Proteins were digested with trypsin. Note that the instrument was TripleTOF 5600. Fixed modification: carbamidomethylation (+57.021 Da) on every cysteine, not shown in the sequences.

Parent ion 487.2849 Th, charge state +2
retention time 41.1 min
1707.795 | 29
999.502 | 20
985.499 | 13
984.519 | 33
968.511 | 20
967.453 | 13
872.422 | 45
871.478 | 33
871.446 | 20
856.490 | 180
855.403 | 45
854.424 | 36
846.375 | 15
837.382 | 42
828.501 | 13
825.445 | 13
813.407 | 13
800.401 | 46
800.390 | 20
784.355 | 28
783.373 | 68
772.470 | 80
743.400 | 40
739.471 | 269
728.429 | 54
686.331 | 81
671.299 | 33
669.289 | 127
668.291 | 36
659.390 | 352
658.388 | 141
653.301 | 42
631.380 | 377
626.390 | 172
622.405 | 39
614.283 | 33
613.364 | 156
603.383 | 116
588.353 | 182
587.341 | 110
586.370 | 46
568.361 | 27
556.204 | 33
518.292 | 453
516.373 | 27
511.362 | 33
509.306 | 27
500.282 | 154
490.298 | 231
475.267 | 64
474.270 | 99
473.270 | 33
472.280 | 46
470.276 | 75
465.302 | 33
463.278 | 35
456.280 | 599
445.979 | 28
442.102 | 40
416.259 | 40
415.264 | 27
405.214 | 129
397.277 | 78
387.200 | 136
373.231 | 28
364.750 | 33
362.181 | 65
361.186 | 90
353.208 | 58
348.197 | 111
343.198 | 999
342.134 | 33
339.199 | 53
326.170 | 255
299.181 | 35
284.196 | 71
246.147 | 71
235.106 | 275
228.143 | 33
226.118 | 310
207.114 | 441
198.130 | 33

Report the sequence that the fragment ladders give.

At charge 2+, a precursor m/z of 487.2849 gives a neutral mass of 972.555 Da.

y-ion series, C-terminus onward, starting at 19.018 (water plus a proton):
y2 246.147: +227.129 = possibly A + R, or L/I + N, or Q + V (order not shown)
y3 343.198: +97.051 = P
y4 456.280: +113.082 = L/I
y6 626.390: +170.110 = possibly A + V, or G + L/I (order not shown)
y7 739.471: +113.081 = L/I
MH+ exceeds the last y ion by 234.09, corresponding to possibly A + Y, or F + S (order not shown)

b ions in order from the N-terminus, measured from a proton (1.007):
b2 235.106: +234.099 = possibly A + Y, or F + S, or H + P (order not shown)
b3 348.197: +113.091 = L/I
b4 405.214: +57.017 = G
b5 518.292: +113.078 = L/I
b6 631.380: +113.088 = L/I
b7 728.429: +97.049 = P
b8 856.490: +128.061 = Q
From the final b ion to the whole peptide (MH+ minus water): 99.06 = V

Combined: [gap 234.099]LGLLPQV. These steps give only the mass of each gap. Mass does not tell L from I, so L stands for either.

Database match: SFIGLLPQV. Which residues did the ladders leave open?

234.099: SF, 234.100 by calculation
Whole peptide: calculated 972.564 Da, measured 972.555.

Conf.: confident
Identified fragments:
246.15  y2
343.20  y3
456.28  y4
626.39  y6
739.47  y7
235.11  b2
348.20  b3
405.21  b4
518.29  b5
631.38  b6
728.43  b7
856.49  b8
326.17  y3-NH3
387.20  b4-H2O
500.28  b5-H2O
613.36  b6-H2O
207.11  a2
490.30  a5
603.38  a6
828.50  a8
226.12  PQ internal
284.20  IGL internal
339.20  LPQ internal
397.28  IGLL internal